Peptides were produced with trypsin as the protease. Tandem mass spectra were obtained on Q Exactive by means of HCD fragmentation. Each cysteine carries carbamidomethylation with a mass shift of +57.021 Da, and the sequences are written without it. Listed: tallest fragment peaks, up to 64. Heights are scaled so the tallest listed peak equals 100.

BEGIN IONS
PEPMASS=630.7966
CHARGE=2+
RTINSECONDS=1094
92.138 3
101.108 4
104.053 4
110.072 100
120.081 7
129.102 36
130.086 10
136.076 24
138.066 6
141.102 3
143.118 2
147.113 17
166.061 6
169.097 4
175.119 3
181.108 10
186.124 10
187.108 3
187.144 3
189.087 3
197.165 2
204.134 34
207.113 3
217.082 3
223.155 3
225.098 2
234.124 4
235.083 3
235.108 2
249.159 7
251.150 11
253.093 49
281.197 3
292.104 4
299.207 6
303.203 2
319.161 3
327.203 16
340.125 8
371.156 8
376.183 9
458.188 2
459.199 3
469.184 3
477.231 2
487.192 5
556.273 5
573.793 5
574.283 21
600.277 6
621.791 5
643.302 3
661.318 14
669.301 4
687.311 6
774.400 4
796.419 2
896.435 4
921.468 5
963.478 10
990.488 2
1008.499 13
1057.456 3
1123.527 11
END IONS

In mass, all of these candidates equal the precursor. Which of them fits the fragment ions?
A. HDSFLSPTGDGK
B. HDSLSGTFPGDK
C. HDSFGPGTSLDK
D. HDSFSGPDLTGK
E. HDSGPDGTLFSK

A

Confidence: near certain
Annotated peaks:
- 101.108: K immonium
- 110.072: H immonium
- 120.081: F immonium
- 129.102: y(1)-H2O
- 130.086: y(1)-NH3
- 147.113: y(1)
- 186.124: y(2)-H2O
- 187.108: y(2)-NH3
- 204.134: y(2)
- 207.113: internal SF-CO
- 225.098: a(2)
- 235.083: b(2)-H2O
- 235.108: internal SF
- 253.093: b(2)
- 319.161: y(3)
- 340.125: b(3)
- 371.156: internal PTGD
- 376.183: y(4)
- 459.199: a(4)
- 469.184: b(4)-H2O
- 477.231: y(5)
- 487.192: b(4)
- 556.273: y(6)-H2O
- 574.283: y(6)
- 600.277: b(5)
- 621.791: precursor-H2O^2+
- 643.302: y(7)-H2O
- 661.318: y(7)
- 669.301: b(6)-H2O
- 687.311: b(6)
- 774.400: y(8)
- 921.468: y(9)
- 990.488: y(10)-H2O
- 1008.499: y(10)
- 1057.456: b(10)
- 1123.527: y(11)